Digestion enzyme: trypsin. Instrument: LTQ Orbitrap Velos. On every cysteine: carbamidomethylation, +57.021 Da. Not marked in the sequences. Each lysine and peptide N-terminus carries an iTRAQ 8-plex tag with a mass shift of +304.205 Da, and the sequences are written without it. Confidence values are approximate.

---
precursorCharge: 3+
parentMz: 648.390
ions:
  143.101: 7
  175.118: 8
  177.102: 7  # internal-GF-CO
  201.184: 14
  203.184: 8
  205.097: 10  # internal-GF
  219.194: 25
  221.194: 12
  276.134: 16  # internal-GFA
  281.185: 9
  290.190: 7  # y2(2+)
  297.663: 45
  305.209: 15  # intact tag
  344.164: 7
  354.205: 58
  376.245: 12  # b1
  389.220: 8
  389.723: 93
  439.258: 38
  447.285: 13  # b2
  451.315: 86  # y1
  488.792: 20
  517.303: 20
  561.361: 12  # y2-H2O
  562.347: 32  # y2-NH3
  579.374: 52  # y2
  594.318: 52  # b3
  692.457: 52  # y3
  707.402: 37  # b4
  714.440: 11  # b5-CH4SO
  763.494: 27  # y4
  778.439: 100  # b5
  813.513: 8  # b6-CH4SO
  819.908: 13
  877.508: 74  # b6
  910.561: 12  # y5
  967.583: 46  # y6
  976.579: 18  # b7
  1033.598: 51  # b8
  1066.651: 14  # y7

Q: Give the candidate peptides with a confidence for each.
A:
#1 AAM[+15.9949]LAVVGFALQK (prob. 99%)

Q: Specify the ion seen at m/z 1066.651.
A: m/z 1066.651: y7, the last 7 residues (VGFALQK), charge 1+.

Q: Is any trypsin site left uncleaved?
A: No missed cleavages.

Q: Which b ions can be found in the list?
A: b1, b2, b3, b4, b5, b6, b7 and b8.

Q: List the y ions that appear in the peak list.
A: y1, y2, y3, y4, y5, y6 and y7.